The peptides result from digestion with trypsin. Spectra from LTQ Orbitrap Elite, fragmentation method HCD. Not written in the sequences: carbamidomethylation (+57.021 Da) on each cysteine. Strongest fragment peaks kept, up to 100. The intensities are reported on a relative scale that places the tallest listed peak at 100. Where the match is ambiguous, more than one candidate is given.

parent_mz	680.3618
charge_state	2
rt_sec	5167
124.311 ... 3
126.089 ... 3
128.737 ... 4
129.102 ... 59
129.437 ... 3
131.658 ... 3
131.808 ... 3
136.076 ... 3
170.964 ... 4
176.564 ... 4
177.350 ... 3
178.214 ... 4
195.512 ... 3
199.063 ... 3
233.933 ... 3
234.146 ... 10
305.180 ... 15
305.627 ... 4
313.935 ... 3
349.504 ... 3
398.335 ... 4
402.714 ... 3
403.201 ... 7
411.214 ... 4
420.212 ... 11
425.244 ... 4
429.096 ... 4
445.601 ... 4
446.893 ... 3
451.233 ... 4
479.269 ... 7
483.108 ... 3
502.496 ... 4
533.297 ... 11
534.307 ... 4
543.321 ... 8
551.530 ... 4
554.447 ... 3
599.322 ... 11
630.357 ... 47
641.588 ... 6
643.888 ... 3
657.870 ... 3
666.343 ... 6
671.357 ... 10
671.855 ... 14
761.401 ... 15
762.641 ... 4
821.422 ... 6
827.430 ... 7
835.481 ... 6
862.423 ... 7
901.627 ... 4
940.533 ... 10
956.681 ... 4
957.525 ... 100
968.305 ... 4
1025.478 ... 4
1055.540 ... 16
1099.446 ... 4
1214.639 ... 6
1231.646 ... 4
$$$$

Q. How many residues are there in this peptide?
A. Residue count: 11.

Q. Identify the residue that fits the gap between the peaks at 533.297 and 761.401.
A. Gap 228.104: lysine (K) with succinylation, residue mass 228.111.

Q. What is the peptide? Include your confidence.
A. [-17.0265]-QYKPVK[+100.0160]IDASK
Certainty: 0.99

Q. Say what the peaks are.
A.
- 957.525: y8
- 129.102: y1-18
- 1055.540: b8
- 761.401: y6
- 305.180: y3
- 671.855: parent-17(2+)
- 533.297: y5
- 599.322: b5
- 420.212: y4
- 671.357: parent-18(2+)
- 234.146: y2
- 543.321: y9(2+)
- 403.201: b3
- 479.269: y8(2+)
- 827.430: b6
- 534.307: y9-18(2+)
- 1231.646: y10-17
- 425.244: internal PVK[+100.0160]
- 136.076: immonium Y

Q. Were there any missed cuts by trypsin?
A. No.